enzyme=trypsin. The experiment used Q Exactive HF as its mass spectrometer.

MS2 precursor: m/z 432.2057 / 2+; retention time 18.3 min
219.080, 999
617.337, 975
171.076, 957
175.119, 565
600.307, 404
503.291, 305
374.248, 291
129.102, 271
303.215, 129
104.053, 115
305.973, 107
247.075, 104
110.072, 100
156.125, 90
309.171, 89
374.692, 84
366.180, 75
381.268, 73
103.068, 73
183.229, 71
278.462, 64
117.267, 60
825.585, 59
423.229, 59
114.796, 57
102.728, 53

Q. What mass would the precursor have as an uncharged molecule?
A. 862.397 Da, which is the difference m/z − 1.00728 multiplied by 2.

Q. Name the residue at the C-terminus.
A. Arginine, written R.

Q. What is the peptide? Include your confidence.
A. DMNEAKR (confidence 0.99)

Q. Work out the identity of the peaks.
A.
104.053 imm(M)
175.119 y1
219.080 a2
247.075 b2
303.215 y2
309.171 y5++
366.180 y6-NH3++
374.248 y3
374.692 y6++
503.291 y4
600.307 y5-NH3
617.337 y5

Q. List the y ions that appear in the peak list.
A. y1, y2, y3, y4, y5 and y6.

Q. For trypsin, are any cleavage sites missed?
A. The missed-cleavage count is 1, with no cut after K6.